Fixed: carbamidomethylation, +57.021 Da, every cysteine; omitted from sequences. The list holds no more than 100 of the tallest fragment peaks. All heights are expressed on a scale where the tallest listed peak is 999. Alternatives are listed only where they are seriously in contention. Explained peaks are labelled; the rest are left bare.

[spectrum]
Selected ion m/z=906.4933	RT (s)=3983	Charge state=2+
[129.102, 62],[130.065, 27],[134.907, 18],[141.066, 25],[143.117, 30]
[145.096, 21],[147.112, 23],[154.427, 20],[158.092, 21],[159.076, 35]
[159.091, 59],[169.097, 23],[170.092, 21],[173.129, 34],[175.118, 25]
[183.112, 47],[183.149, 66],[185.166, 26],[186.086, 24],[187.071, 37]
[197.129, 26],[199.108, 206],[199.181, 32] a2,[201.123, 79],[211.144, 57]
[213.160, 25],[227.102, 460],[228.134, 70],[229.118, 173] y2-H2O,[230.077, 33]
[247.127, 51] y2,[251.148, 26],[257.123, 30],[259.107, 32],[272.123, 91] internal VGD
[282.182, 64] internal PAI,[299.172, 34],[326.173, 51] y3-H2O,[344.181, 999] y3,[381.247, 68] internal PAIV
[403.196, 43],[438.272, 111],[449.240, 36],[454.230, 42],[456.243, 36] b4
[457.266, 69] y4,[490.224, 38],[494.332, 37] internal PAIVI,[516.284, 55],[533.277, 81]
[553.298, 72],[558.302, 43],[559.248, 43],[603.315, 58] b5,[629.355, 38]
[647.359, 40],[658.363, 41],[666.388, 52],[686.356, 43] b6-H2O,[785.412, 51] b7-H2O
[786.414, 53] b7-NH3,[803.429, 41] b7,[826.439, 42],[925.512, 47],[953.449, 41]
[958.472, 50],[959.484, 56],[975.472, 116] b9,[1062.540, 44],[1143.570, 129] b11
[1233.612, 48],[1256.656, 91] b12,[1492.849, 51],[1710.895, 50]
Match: LIDNFTVGDPAIVIPEV
Match confidence: very strong
Mods: none
Chemical formula: C84H134N18O26
Mass error: +0.2 ppm
Intensity explained: 44%
Bonds covered: 9 of 16
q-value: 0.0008
Measured neutral mass: 1810.972 Da
Order not fixed by the main ion series: L1-N4, T6-V7, G8-D9, P10-A11, E16-V17

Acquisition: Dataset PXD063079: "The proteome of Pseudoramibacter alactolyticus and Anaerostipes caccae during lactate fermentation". The study covers Anaerostipes caccae and Pseudoramibacter alactolyticus. Recorded for this sample: material: cells; time: mid-exponential phase. Cleaved with trypsin. Fragmentation by HCD; spectra measured on Q Exactive.